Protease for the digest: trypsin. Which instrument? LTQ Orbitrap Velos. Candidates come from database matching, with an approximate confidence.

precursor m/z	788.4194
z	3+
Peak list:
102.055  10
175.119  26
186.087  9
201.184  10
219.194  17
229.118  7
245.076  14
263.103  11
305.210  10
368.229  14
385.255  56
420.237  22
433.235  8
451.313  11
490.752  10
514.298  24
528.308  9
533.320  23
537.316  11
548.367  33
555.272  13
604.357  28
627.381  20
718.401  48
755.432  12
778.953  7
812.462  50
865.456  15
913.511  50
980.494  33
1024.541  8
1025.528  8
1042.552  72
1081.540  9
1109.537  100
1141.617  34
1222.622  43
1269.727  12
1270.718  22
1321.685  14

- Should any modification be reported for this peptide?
  Yes: an iTRAQ 8-plex tag on the N-terminus.

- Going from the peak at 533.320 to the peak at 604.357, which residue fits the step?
  A residue mass of 71.037, that of alanine (A), matches the observed gap of 71.037.

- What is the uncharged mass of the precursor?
  Neutral mass: 2362.236 Da; formula: (m/z − 1.00728) × 3.

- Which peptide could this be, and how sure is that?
  [iTRAQ8plex]-DLANFDELVETGQLEPIR
P(correct): 99%
Competing matches: none

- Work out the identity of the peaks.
  102.055 [imm(E)]; 175.119 [y1]; 186.087 [int AN]; 229.118 [int VE]; 245.076 [int DE]; 263.103 [int FD]; 305.210 [whole tag]; 368.229 [y3-17]; 385.255 [y3]; 420.237 [b1]; 514.298 [y4]; 533.320 [b2]; 604.357 [b3]; 627.381 [y5]; 718.401 [b4]; 755.432 [y6]; 812.462 [y7]; 865.456 [b5]; 913.511 [y8]; 980.494 [b6]; 1024.541 [y9-18]; 1025.528 [y9-17]; 1042.552 [y9]; 1081.540 [a7]; 1109.537 [b7]; 1141.617 [y10]; 1222.622 [b8]; 1321.685 [b9]